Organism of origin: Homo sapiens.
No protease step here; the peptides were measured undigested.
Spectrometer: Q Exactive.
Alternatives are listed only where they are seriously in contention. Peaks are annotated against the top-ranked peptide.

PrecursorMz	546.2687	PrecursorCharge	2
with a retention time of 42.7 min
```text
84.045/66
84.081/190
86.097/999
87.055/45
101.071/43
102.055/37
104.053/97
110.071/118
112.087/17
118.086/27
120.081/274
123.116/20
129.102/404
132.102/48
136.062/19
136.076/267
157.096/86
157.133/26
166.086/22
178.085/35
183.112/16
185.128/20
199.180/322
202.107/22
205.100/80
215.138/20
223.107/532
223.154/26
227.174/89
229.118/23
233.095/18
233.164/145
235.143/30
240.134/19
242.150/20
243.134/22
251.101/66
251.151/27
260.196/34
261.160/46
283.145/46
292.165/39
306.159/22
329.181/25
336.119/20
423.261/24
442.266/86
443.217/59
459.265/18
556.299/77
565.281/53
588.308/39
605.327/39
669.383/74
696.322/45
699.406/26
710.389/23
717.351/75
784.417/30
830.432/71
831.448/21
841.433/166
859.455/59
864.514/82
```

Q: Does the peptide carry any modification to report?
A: No, there is none to report.

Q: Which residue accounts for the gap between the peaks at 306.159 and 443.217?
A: Taking the difference yields 137.058, in agreement with histidine (H), residue mass 137.059.

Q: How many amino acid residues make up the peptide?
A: Number of residues: 9.

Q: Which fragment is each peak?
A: {"306.16": "y2+", "443.22": "y3+", "556.30": "y4+", "669.38": "y5+", "784.42": "y6+", "841.43": "y7+", "251.10": "b2+", "233.10": "b2-H2O+", "223.11": "a2+", "199.18": "IL-CO internal", "223.15": "LH-CO internal", "227.17": "IL internal", "229.12": "DI internal", "251.15": "LH internal", "336.12": "YGD internal", "86.10": "imm. L/I", "104.05": "imm. M", "110.07": "imm. H", "112.09": "imm. R-NH3", "136.08": "imm. Y"}

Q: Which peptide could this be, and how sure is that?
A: SYGDILHRM - very high